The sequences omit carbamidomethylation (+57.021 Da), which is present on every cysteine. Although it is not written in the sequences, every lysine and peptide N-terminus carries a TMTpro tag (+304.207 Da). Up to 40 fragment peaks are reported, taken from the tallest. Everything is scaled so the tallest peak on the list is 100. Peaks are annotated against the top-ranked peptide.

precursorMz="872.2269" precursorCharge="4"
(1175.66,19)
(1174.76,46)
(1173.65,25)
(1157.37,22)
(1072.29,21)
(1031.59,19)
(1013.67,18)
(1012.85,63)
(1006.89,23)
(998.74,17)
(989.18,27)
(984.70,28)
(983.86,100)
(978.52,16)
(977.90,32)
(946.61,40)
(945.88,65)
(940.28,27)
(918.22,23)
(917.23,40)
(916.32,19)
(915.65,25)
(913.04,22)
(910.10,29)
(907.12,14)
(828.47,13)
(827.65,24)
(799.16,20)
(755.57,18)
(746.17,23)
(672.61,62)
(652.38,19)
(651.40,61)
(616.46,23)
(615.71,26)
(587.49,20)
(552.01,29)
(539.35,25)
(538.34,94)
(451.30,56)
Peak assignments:
ion	m/z
y1 +K	451.30
y2 +S	538.34
y3 +I	651.40
y11 2+	755.57
y12 2+ +S	799.16
y13 2+ +G	827.65
y16 2+ +NDL	998.74
y17 2+ +F	1072.29
y19 2+ +GI	1157.37
b7	1031.59
b9 +AA	1173.65
b9 2+	587.49
b11 2+ +GI	672.61
b15 2+	917.23
b16 2+ +G	945.88
b17 2+ +S	989.18
b21 2+	1174.76
y2 M+1	539.35
y3 M+1	652.38
Proposed peptide: NLVSEAIAAGIFNDLGSGSNIDLCVISK, high
Precursor error: +1.5 ppm
Intensity explained: 53%
Protein match: Proteasome subunit beta type-7 (PSMB7, Q99436)
Protein's organism: Homo sapiens
Observed mass: 3484.878 Da
Stretches of unproven order: N1-I7, G10-I11, N13-L15, G18-I21, D22-V25

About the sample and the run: The biological material was derived from Homo sapiens. Sample details: material: retina (macular punch inferior to fovea); mixed in multiplex: post-mortem interval 12 h and 18 h, 7 donors; fraction: high pH fraction 34% acetonitrile. Digestion of the proteins employed trypsin. Peptides were fragmented with CID and the spectra were recorded on Orbitrap Eclipse. MS2 resolution: low (0.5 m/z tolerance).